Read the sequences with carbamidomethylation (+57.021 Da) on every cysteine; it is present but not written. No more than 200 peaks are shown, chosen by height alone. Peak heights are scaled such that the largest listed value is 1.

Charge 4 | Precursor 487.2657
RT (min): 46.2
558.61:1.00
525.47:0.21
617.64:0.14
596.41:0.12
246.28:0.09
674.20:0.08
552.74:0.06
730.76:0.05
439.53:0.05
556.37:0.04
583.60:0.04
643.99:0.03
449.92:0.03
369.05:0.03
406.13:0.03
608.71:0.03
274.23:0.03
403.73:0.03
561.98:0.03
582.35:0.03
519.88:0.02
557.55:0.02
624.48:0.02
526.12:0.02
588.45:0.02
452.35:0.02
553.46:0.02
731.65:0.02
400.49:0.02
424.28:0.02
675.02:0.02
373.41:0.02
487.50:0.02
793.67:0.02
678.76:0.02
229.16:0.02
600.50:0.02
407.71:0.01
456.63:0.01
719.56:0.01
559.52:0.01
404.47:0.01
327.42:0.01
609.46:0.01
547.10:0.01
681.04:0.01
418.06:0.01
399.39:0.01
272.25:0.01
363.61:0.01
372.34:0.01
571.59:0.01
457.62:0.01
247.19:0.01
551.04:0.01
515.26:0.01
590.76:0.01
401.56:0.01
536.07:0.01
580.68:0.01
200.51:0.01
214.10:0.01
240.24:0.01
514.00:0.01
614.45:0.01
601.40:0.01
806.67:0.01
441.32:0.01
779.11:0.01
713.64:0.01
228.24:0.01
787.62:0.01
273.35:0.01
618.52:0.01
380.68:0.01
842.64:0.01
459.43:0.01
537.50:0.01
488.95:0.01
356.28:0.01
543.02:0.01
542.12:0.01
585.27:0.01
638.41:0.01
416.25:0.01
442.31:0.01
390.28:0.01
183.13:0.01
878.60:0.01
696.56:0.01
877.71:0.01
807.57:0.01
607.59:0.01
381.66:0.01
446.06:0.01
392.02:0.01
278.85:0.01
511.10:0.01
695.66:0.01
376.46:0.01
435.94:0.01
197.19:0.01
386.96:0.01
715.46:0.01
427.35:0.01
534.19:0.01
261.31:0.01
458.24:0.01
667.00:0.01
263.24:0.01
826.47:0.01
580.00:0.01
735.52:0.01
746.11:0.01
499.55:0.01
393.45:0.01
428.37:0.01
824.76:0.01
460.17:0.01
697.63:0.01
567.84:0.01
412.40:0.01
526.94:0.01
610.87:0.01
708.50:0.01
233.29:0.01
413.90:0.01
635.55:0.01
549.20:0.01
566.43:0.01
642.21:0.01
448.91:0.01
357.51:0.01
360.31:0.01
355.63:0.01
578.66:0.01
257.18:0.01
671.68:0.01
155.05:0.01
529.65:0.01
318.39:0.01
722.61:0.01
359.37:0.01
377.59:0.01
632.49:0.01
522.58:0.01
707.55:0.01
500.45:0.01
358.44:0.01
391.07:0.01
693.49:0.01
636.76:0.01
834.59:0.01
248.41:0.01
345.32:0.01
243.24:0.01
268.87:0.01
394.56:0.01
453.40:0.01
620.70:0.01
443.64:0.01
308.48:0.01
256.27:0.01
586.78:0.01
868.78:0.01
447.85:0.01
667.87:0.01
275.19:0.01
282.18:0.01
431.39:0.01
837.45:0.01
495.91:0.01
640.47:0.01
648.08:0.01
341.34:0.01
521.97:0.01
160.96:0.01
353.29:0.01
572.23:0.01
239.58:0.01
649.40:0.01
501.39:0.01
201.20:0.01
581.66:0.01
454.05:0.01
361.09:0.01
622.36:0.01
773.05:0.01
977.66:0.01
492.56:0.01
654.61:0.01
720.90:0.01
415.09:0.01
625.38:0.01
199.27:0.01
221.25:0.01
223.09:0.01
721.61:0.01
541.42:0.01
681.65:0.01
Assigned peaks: y5 556.37; y7^2 +SY 403.73; y8^2 +A 439.53; y10^3 +KV 369.05; y11^2 +E 617.64; y12^2 +I 674.20; y13^2 +L 730.76; y14^3 +N 525.47; y15^3 +V 558.61; y16^3 +L 596.41; b2 +CL 274.23; b5-H2O 582.35; b10-H2O^2 561.98; a2 246.28
Hits:
1. CLVNLIEKVASYGVKPR, 99%
Modified residues: only the fixed ones
Molecular formula: C87H148N24O24S
Precursor mass error: -24.7 ppm
Share of listed intensity explained: 56%
Backbone bonds with an ion: 10 of 16
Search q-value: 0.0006
Residues the ladder does not order: K8-V9, S11-Y12, G13-R17

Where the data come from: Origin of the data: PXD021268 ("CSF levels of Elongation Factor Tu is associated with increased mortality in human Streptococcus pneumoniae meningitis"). The sample comes from Homo sapiens. Sample conditions: material: cerebrospinal fluid; clinical group: pneumococcal meningitis; time: hospital admission, before antibiotics. Cleaved with trypsin. Fragmentation: CID; instrument: LTQ Orbitrap. MS2 resolution: low (0.5 m/z tolerance).